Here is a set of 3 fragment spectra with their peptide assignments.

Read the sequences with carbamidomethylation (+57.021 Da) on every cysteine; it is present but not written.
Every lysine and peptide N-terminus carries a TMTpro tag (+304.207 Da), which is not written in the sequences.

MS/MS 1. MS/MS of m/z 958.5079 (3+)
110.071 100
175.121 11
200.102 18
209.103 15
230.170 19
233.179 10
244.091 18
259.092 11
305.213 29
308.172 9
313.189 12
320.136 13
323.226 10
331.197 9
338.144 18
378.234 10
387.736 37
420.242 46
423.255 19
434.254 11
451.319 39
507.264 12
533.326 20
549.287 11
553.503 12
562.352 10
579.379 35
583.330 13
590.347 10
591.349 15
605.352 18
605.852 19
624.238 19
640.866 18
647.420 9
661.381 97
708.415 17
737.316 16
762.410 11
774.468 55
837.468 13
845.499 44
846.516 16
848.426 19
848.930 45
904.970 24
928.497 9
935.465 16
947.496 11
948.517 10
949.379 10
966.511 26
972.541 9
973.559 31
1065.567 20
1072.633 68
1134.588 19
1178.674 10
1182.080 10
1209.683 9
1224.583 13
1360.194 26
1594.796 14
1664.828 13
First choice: DLGALAQVHAENGDIVEEEQK, 0.99
Protein match: Dihydropyrimidinase-related protein 4 (DPYSL4, O14531)
Fragment matches:
  110.07 imm. H
  200.10 int AQ
  209.10 int HA
  244.09 int EN
  259.09 int EE
  305.21 whole tag
  308.17 int VHA
  313.19 int LAQ
  320.14 int HAE-H2O
  338.14 int HAE
  420.24 b1
  451.32 y1
  533.33 b2
  562.35 a3
  579.38 y2
  590.35 b3
  605.35 b9 2+
  605.85 b9 2+ isotope
  640.87 b10 2+
  661.38 b4
  708.42 y3
  762.41 b12 2+
  774.47 b5
  837.47 y4
  845.50 b6
  848.43 b14 2+
  904.97 b15 2+
  966.51 y5
  973.56 b7
  1065.57 y6
  1072.63 b8
  1178.67 y7
  1209.68 b9
  1664.83 y12

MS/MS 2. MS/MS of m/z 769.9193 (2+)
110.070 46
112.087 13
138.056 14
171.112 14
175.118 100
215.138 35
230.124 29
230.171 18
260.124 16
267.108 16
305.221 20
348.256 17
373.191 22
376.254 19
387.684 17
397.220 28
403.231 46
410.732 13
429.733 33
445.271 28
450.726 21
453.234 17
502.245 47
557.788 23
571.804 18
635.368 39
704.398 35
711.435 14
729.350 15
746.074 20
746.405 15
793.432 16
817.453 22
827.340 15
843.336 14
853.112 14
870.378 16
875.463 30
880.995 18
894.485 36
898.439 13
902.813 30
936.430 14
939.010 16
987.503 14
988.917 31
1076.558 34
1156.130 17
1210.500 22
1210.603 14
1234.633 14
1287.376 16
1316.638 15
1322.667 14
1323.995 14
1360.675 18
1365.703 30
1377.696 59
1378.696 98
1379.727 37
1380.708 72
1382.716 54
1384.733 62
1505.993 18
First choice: ASATSATLELDR, 0.99
Protein match: Transforming growth factor beta-1-induced transcript 1 protein (TGFB1I1, O43294)
Fragment matches:
  112.09 imm. R-NH3
  175.12 y1
  260.12 int SAT
  348.26 a1
  376.25 b1
  403.23 y3
  445.27 b2-H2O
  635.37 b4
  746.41 y6
  793.43 b6
  894.49 b7
  987.50 y9-H2O
  1076.56 y10

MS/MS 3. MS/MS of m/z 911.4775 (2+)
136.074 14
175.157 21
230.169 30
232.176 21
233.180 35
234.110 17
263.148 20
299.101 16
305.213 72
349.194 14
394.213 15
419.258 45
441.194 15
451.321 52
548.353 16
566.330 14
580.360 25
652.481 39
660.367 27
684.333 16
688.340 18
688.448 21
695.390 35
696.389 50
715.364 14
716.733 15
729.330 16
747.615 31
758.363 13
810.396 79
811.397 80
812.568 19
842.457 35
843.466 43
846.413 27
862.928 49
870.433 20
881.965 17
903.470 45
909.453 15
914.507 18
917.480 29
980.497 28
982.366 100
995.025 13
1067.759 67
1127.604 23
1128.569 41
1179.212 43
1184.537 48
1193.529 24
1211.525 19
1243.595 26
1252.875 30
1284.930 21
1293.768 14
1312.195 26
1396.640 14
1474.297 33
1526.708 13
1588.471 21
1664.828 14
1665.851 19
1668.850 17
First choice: NFEDVAFDEK, 0.99
Protein match: Protein disulfide-isomerase (P4HB, P07237)
Fragment matches:
  305.21 whole tag
  419.26 b1
  451.32 y1
  566.33 b2
  580.36 y2
  695.39 y3
  810.40 b4
  811.40 b4 isotope
  842.46 y4
  909.45 b5
  980.50 b6
  1127.60 y7

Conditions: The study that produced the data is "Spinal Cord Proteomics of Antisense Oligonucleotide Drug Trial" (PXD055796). Sampled organism(s): Homo sapiens. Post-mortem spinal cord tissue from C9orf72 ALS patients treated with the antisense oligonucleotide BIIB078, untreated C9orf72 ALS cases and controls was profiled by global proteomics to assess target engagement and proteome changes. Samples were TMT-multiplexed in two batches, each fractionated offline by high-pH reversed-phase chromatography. Sample details: run type: fraction series; material: spinal cord tissue; extract: high-pH reversed-phase peptide fraction; fraction: 56. Proteolysis: trypsin. These are HCD spectra acquired on Orbitrap Astral.